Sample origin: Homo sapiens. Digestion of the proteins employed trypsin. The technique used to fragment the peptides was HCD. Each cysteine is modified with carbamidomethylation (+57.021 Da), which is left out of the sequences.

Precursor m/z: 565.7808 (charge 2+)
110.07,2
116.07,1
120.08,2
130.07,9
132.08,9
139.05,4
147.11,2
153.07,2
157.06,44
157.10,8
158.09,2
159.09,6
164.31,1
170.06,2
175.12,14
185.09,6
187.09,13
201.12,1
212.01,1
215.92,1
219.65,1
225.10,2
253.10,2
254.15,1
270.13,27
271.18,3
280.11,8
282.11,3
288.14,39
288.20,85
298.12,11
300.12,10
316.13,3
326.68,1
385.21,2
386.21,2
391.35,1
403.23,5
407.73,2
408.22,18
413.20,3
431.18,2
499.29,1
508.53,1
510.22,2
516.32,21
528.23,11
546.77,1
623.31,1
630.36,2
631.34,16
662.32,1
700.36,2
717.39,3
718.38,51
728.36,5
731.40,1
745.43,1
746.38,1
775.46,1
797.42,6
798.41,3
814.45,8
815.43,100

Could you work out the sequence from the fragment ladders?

In neutral form, the 2+ precursor at m/z 565.7808 has a mass of 1129.547 Da.

The y series is read from the C-terminus and starts from water plus a proton (19.018):
y1 175.12: +156.10 = R
y2 288.20: +113.08 = L/I
y3 403.23: +115.03 = D
y4 516.32: +113.09 = L/I
y5 631.34: +115.02 = tentatively D
y6 718.38: +87.04 = S
y7 815.43: +97.05 = P
Step from the last y ion to MH+: 315.12 = possibly E + W

The steps fix [315.12]PS[115.02]LDLR, where a mass stands for residues that they leave open. L stands for leucine or isoleucine, which have the same mass.

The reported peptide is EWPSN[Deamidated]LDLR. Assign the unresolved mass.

- EW: calculated 315.122, observed 315.12
- N[Deamidated]: calculated 115.027, observed 115.02
Whole peptide: calculated 1129.540 Da, measured 1129.547.

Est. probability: 0.99
Peak annotations:
ion	m/z
int(PS-CO)	157.10
y1-NH3	158.09
W immonium	159.09
y1	175.12
int(PS)	185.09
y2-NH3	271.18
int(PSN[Deamidated]-H2O)	282.11
a2	288.14
y2	288.20
b2-H2O	298.12
int(PSN[Deamidated])	300.12
b2	316.13
y3-NH3	386.21
y3	403.23
y7++	408.22
int(PSN[Deamidated]L)	413.20
int(SN[Deamidated]LD)	431.18
y4-NH3	499.29
y4	516.32
int(PSN[Deamidated]LD)	528.23
y5	631.34
y6-H2O	700.36
y6	718.38
y7-H2O	797.42
y7-NH3	798.41
y7	815.43